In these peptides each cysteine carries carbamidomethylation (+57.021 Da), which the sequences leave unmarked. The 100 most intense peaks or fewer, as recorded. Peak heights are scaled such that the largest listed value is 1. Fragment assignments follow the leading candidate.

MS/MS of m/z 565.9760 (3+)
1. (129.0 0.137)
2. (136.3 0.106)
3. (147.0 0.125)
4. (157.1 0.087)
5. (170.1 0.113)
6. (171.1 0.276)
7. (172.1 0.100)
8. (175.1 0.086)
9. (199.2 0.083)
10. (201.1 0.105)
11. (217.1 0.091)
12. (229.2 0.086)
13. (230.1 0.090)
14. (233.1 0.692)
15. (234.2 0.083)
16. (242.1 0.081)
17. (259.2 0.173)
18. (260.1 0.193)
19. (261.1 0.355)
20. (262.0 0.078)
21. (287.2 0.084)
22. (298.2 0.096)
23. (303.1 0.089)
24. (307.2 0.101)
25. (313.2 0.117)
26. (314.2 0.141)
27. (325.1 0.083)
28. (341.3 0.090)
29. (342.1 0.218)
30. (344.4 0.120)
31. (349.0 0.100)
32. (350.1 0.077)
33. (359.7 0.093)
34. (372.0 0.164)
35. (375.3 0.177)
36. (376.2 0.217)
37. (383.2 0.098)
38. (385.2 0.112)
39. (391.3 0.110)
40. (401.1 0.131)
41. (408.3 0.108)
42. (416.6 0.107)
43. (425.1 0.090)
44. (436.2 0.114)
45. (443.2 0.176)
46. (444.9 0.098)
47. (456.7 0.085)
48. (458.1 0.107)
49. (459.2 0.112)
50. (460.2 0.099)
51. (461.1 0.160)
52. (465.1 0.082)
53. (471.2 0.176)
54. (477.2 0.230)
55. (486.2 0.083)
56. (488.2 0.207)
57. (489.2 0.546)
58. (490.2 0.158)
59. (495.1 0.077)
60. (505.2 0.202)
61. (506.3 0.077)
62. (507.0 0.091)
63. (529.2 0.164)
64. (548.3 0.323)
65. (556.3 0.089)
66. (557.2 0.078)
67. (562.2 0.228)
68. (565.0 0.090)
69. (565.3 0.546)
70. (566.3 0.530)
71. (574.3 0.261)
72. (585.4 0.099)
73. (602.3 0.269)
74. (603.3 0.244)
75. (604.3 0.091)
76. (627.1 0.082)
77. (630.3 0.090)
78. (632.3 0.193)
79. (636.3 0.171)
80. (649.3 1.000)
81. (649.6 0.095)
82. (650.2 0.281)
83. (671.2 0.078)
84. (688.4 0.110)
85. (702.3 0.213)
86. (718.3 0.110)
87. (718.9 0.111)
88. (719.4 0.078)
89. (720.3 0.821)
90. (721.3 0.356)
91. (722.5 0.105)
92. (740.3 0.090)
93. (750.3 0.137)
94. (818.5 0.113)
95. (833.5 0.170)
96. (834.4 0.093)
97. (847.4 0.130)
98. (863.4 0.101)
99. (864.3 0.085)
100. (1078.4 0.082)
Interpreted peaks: y6 at 649.3, y7 at 720.3, a2 at 233.1, b4 at 489.2, y7 iso1 at 721.3, b2 at 261.1, y10²⁺ at 548.3, b5 at 602.3, y5 at 562.2, y4-NH3 at 488.2, y4 at 505.2, y2 at 260.1, b4-H2O at 471.2, y8 at 833.5, b4 iso1 at 490.2, y1-H2O at 129.0, y1 at 147.0, y3 at 391.3, b7 at 863.4, y8 iso1 at 834.4, y2-H2O at 242.1, y4 iso1 at 506.3
Potential peptides: {"FILDIFNLASGNMLK": 0.99}
PTMs: none
Chemical formula: C79H126N18O21S
Explained intensity: 39%
Backbone bonds with an ion: 11 of 14
Species: Trichodesmium erythraeum
Measured neutral mass: 1694.906 Da
Residues the ladder does not order: F1-I2, L3-D4, F6-N7

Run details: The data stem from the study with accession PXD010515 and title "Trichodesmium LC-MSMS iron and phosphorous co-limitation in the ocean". Origin (species): Trichodesmium erythraeum IMS101. Experimental condition: strain: IMS101. Proteolysis: trypsin. Measurements were performed with Orbitrap Fusion as the instrument. Fragment m/z values are accurate only to about 0.5.